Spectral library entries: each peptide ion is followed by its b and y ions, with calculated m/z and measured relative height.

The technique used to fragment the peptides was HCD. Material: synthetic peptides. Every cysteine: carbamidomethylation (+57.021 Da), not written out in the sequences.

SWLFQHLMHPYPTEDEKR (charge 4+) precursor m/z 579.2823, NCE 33
175.119 45 y1
216.632 7 y3^2
274.119 100 b2
274.145 3 y4^2
303.214 21 y2
387.203 10 b3
432.257 7 y3
437.717 55 y7^2
519.249 21 y8^2
547.283 14 y4
551.600 10 y13^3
567.775 28 y9^2
590.790 7 b9^2
636.304 7 y10^2
643.309 24 y15^3
676.326 14 y5
681.004 34 y16^3
701.825 3 y11^2
720.848 3 b11^2
758.367 10 y12^2
777.374 14 y6
826.896 24 y13^2
874.427 100 y7
890.925 7 y14^2
1134.543 14 y9

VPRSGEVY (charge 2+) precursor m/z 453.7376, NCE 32
182.081 39 y1
281.150 4 y2
313.666 3 b6^2
353.230 2 b3
497.283 3 b5
626.326 100 b6
710.347 2 y6
725.394 21 b7
807.400 18 y7

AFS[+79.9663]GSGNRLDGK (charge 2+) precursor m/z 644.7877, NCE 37
147.113 29 y1
204.134 100 y2
219.113 18 b2
319.161 15 y3
423.725 4 y8^2
432.245 6 y4
452.236 6 y9^2
588.346 9 y5
702.389 9 y6
759.411 44 y7
846.443 38 y8
903.464 56 y9